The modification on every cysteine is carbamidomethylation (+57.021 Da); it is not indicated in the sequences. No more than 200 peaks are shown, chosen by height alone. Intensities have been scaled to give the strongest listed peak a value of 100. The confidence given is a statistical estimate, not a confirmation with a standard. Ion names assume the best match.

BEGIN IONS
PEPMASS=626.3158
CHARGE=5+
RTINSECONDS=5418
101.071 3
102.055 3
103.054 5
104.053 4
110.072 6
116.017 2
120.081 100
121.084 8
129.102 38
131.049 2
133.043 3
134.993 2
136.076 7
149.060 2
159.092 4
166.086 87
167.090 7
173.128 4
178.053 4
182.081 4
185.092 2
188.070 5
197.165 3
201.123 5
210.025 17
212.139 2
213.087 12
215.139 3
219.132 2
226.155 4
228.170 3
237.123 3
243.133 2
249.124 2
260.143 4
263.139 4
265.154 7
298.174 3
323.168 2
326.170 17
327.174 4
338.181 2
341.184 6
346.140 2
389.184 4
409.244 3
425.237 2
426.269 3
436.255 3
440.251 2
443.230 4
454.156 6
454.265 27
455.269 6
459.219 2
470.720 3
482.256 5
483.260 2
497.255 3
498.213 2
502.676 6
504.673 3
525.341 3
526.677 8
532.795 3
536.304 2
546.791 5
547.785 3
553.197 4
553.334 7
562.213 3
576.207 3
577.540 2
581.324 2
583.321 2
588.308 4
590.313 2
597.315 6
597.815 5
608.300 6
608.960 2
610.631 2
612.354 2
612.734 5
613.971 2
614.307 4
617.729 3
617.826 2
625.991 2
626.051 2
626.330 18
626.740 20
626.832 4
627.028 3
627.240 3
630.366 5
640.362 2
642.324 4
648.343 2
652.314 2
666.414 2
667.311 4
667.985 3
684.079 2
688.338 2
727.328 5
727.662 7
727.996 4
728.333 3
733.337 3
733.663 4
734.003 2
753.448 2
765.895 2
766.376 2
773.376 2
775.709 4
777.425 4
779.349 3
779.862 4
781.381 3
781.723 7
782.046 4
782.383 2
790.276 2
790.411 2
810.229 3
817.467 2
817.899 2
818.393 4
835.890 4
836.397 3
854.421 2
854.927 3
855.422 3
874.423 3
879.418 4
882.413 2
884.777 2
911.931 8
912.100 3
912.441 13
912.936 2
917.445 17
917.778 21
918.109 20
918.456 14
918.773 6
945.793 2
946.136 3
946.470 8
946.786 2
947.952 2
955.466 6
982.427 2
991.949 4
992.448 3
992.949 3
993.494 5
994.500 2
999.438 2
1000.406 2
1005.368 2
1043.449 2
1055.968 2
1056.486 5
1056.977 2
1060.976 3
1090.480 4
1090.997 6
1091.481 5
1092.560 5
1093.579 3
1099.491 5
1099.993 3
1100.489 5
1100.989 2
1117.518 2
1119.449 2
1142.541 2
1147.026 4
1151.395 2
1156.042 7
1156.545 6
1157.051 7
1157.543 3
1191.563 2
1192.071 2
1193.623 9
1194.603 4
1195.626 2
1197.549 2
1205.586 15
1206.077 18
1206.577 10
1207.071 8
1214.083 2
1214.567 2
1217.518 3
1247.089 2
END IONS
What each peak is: 166.086 (y1), 265.154 (y2), 590.313 (y5), 409.244 (y7(2+)), 260.143 (b2), 389.184 (b3), 630.366 (b5), 777.425 (b6), 993.494 (b8), 497.255 (b8(2+)), 1092.560 (b9), 546.791 (b9(2+)), 1193.623 (b10), 597.315 (b10(2+)), 854.421 (b14(2+)), 911.931 (b15(2+)), 608.300 (b15(3+)), 991.949 (b16(2+)), 1055.968 (b17(2+)), 1099.491 (b18(2+)), 733.337 (b18(3+)), 1156.042 (b19(2+)), 1205.586 (b20(2+)), 917.445 (b23(3+)), 766.376 (y13-H2O(2+)), 612.354 (b5-H2O), 588.308 (b10-H2O(2+)), 781.381 (b13-NH3(2+)), 1090.480 (b18-H2O(2+)), 1090.997 (b18-NH3(2+)), 1147.026 (b19-H2O(2+)), 173.128 (VT-CO internal), 185.092 (PD-CO internal), 201.123 (VT internal), 213.087 (PD internal), 226.155 (PK internal), 228.170 (VK internal), 298.174 (VTP internal), 326.170 (PDI internal), 341.184 (KPD internal), 425.237 (PDIV internal), 426.269 (VTPK internal), 440.251 (VKPD internal), 454.265 (KPDI internal), 101.071 (immonium Q), 102.055 (immonium E), 104.053 (immonium M), 120.081 (immonium F), 133.043 (immonium C(cam)), 121.084 (immonium F 13C), 167.090 (y1 13C), 327.174 (PDI internal 13C), 455.269 (KPDI internal 13C), 597.815 (b10(2+) 13C), 854.927 (b14(2+) 13C), 855.422 (b14(2+) 13C2), 917.778 (b23(3+) 13C), 918.109 (b23(3+) 13C2), 992.448 (b16(2+) 13C), 992.949 (b16(2+) 13C2), 994.500 (b8 13C), 1099.993 (b18(2+) 13C), 1100.489 (b18(2+) 13C2), 1100.989 (b18(2+) 13C3), 1156.545 (b19(2+) 13C), 1157.051 (b19(2+) 13C2), 1157.543 (b19(2+) 13C3)
Best match: MKEKIFSEVTPKCEDCQSLVKPDIVF - high
Formula: C138H223N33O43S3; Calculated mass: 3126.5440 Da; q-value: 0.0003; From protein: NAD-dependent protein deacetylase sirtuin-2 (SIRT2, Q8IXJ6); Protein positions: 209-234; Species: Homo sapiens; Observed mass: 3126.543 Da; Order not fixed by the main ion series: M1-K2, K4-I5, S7-E8, P11-E14, P22-D23

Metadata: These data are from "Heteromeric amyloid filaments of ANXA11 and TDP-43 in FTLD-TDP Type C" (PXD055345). The biological source of the sample is Homo sapiens. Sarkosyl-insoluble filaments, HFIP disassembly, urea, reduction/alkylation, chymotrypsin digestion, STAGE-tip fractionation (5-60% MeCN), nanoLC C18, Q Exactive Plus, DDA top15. Experimental condition: material: prefrontal cortex, sarkosyl-insoluble filament extract; clinical group: FTLD-TDP type C; extract: sarkosyl-insoluble, chymotrypsin digest; fraction: 1. Digestion: chymotrypsin. Spectra from Q Exactive Plus, fragmentation method HCD.